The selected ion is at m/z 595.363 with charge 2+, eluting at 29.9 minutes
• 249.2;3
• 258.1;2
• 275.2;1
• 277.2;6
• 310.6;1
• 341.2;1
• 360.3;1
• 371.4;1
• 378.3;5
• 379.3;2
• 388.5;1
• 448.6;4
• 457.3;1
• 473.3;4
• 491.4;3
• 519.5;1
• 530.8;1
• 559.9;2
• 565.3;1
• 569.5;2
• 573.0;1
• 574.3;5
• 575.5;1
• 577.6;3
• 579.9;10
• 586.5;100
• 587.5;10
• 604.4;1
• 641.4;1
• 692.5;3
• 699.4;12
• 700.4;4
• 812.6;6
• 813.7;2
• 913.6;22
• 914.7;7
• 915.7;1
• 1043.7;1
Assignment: IYTLTPLIQK (confidence 0.99)
PTMs: none
Explained intensity: 77%
Cleavages seen: 4 of 9
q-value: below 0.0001
Source protein: CRISPR-associated endoribonuclease Cas6 (B2M23_03880, A0AAC9QSH4)
Position in protein: 116-125
Taxon: Eubacterium limosum
Matched peaks:
a2+ 249.2
b2+ 277.2
b3+ 378.3
b4-H2O+ 473.3
b4+ 491.4
b5-H2O+ 574.3
b5-H2O+ iso1 575.5
precursor-H2O++ 586.5
y6+ 699.4
y6+ iso1 700.4
y7+ 812.6
y7+ iso1 813.7
y8+ 913.6
y8+ iso1 914.7
b9+ 1043.7

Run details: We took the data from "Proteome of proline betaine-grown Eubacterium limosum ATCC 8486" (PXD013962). Origin (species): Eubacterium limosum. Recorded for this sample: strain: ATCC 8486; material: cells; medium: defined medium with 50 mM proline betaine; treatment: growth substrate proline betaine. The digest was prepared with trypsin. The mass spectrometer was Orbitrap Fusion. Fragment tolerance: 0.5 m/z.